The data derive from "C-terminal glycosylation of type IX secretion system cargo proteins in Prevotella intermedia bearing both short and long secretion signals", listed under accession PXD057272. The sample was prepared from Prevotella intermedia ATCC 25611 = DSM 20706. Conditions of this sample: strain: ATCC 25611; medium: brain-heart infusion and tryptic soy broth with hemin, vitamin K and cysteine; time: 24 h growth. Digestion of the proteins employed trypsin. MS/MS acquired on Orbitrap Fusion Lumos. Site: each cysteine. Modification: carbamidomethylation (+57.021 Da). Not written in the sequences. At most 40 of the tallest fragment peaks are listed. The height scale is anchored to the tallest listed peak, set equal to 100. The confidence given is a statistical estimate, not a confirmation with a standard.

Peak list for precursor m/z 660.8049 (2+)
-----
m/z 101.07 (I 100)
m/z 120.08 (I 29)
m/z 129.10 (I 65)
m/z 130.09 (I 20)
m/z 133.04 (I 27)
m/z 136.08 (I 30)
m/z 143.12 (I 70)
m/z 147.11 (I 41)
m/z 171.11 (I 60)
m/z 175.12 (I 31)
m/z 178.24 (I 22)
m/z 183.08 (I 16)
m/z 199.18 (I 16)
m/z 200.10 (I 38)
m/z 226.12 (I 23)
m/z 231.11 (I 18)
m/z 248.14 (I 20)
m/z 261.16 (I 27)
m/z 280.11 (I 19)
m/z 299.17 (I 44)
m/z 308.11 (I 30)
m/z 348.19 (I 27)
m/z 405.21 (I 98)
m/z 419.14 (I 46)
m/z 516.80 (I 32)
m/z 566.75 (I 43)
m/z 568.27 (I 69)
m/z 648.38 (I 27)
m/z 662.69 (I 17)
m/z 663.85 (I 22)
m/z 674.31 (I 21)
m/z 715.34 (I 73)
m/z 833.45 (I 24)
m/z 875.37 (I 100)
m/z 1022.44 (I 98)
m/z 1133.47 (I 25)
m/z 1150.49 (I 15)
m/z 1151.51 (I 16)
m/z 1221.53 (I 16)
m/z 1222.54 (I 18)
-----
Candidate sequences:
#1 VAQFCFYGSNK	99%
Mods: only the fixed ones
Chemical formula: C60H85N15O17S
Calculated monoisotopic mass: 1319.5969 Da
Precursor mass error: -1.2 ppm
Explained intensity: 78%
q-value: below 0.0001
Ions assigned: Q immonium (101.07) | F immonium (120.08) | y(1)-H2O (129.10) | y(1)-NH3 (130.09) | C(cam) immonium (133.04) | Y immonium (136.08) | a(2) (143.12) | y(1) (147.11) | b(2) (171.11) | int. AQ (200.10) | y(2) (261.16) | int. FC-CO (280.11) | b(3) (299.17) | int. FC (308.11) | y(3) (348.19) | y(4) (405.21) | y(9)-H2O++ (566.75) | y(5) (568.27) | y(6) (715.34) | y(7) (875.37) | y(8) (1022.44) | y(9)-NH3 (1133.47) | y(9) (1150.49) | y(9) M+1 (1151.51) | y(10) (1221.53) | y(10) M+1 (1222.54)